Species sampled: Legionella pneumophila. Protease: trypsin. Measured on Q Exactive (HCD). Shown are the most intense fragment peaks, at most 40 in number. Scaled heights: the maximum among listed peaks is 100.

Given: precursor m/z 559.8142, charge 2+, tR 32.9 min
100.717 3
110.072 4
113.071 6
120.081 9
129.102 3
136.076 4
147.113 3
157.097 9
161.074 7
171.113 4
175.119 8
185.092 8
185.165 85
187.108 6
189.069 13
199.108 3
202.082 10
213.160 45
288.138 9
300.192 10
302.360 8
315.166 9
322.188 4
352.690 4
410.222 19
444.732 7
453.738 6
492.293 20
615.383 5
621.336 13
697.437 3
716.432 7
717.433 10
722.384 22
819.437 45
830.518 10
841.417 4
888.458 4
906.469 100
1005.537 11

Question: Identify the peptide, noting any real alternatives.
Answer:
1) IVSPTEGLFR 99%

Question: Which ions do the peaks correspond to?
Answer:
m/z 120.081: imm. F
m/z 157.097: int. SP-CO
m/z 171.113: int. GL
m/z 175.119: y1
m/z 185.092: int. SP
m/z 185.165: a2
m/z 187.108: int. VS
m/z 199.108: int. PT
m/z 213.160: b2
m/z 300.192: b3
m/z 322.188: y2
m/z 352.690: y6-H2O²⁺
m/z 410.222: y7²⁺
m/z 444.732: y8-H2O²⁺
m/z 453.738: y8²⁺
m/z 492.293: y4
m/z 621.336: y5
m/z 722.384: y6
m/z 819.437: y7
m/z 888.458: y8-H2O
m/z 906.469: y8
m/z 1005.537: y9

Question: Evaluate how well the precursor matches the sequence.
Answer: The theoretical value, m/z 559.8139, yields a relative error of +0.6 ppm.

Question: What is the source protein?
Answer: ATP-binding cassette domain-containing protein (JBK99_10700, A0AAN2RPH7), residues 113 to 122 (other genes whose proteins hold it: 2).

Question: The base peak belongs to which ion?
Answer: m/z 906.469 corresponds to y8, i.e. the last 8 residues (SPTEGLFR), charge 1+.